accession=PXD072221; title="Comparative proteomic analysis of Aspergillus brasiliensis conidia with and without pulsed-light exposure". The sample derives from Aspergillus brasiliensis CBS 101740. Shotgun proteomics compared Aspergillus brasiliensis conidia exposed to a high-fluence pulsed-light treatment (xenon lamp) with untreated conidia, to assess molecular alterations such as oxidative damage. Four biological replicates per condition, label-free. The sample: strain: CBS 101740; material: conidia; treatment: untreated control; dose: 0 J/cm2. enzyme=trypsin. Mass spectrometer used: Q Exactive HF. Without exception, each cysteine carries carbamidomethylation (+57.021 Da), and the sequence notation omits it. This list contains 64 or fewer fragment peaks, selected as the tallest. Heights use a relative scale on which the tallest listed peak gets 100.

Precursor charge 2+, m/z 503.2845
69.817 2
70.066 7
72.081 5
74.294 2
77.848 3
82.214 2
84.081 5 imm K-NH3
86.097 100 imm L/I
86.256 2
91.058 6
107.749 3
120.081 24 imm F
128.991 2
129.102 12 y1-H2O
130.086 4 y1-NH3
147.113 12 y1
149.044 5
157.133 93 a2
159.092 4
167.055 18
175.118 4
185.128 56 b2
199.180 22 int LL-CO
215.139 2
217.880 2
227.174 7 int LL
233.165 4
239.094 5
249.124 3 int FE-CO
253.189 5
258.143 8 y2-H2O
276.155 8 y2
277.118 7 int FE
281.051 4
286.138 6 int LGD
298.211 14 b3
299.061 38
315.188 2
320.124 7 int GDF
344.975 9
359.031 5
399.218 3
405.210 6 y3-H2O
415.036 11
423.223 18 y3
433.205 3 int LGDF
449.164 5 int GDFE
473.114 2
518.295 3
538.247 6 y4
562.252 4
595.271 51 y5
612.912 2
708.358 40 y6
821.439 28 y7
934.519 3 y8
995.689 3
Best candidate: ALLLGDFEK (prob. 0.99)
Modifications: none
Monoisotopic mass: 1004.5542 Da
Error: +0.2 ppm
Explained intensity: 76%
Backbone bonds with an ion: 8 of 8
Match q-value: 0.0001
Source protein: Protein transport protein SEC31 (ASPBRDRAFT_39048, A0A1L9UYA8)
Residues: 559-567
Observed mass: 1004.554 Da